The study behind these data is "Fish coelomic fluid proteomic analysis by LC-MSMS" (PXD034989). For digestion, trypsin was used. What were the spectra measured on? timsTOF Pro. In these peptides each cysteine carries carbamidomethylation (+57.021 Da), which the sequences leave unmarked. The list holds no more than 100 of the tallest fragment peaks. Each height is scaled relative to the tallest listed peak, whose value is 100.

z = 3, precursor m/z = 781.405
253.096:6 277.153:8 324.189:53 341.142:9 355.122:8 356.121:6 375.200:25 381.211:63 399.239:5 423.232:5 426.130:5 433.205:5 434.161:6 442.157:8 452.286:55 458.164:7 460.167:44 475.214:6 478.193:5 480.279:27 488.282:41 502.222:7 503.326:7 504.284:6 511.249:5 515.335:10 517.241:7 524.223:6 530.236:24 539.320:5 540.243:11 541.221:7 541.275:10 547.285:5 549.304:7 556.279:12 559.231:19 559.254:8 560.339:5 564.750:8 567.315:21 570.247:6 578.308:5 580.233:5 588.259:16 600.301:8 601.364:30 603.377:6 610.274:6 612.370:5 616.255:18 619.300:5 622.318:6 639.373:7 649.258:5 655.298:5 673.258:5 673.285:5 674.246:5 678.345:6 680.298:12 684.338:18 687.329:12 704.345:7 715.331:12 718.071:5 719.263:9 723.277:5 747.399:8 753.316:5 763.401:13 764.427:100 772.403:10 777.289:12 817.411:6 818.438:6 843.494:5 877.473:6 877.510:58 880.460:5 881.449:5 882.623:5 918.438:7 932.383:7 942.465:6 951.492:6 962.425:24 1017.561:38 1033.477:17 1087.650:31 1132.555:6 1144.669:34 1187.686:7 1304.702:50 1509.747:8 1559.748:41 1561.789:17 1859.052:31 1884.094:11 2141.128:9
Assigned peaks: [(375.200, "y3 +NNK"), (488.282, "y4 +I"), (601.364, "y5 +L"), (764.427, "y6 +Y"), (877.510, "y7 +L"), (1087.650, "y9 +PL"), (1144.669, "y10 +G"), (1304.702, "y11 +C"), (324.189, "b3 +(pyro)-QLV"), (381.211, "b4 +G"), (480.279, "b5 +V"), (567.315, "b6 +S"), (747.399, "y6-17"), (549.304, "b6-18"), (678.345, "b7-18"), (452.286, "a5"), (539.320, "a6"), (460.167, "int SEQD")]
Sequence: (pyro)-QLVGVSEQDVCGPLLYLINNK, secure
Elemental formula: C104H168N26O33S | Explained intensity: 47% | Cleavages seen: 12 of 20 | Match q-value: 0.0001